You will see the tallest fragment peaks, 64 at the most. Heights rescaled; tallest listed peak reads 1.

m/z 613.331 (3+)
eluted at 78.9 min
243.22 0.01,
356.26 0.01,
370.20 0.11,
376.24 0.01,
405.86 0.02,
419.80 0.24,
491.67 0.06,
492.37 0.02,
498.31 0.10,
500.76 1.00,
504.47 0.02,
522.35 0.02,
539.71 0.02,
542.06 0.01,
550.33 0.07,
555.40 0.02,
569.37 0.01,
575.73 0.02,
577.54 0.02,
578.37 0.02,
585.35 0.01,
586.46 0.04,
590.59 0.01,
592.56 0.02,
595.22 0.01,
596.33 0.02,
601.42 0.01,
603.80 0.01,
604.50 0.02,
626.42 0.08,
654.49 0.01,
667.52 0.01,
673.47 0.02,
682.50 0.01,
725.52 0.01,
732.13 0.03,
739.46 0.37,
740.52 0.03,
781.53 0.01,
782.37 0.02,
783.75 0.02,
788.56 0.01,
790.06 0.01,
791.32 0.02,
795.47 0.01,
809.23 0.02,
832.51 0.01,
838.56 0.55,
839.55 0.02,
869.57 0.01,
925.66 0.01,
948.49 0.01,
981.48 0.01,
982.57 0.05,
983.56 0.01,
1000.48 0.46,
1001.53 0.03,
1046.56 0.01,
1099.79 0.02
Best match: RLGEVALVPDDSPISNR
Estimated confidence: 99%
Other contenders: none close
Mods: none; Calculated mass: 1836.9694 Da; Share of listed intensity explained: 80%; Source protein: Aminopeptidase PepS (pepS, A0A0H3K9D2); Species: Staphylococcus aureus; Neutral mass: 1836.971 Da; Order taken from the database: R1-A6, P9-S12, P13-I14, S15-R17
Peak identities:
y9 2+	500.76
b8	838.56
y9	1000.48
b7	739.46
b8 2+	419.80
b7 2+	370.20
b6	626.42
y10 2+	550.33
y9-H2O	982.57
y5	586.46
y9 M+1	1001.53
b14 2+	732.13
b7 M+1	740.52
y10	1099.79
b8 M+1	839.55
y9-H2O M+1	983.56

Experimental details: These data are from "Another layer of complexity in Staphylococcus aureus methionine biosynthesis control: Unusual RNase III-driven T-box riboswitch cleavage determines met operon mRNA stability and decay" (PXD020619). The sample was prepared from Staphylococcus aureus subsp. aureus str. Newman. enzyme=trypsin. The peptide ions were fragmented by CID. Fragment m/z values are accurate only to about 0.5.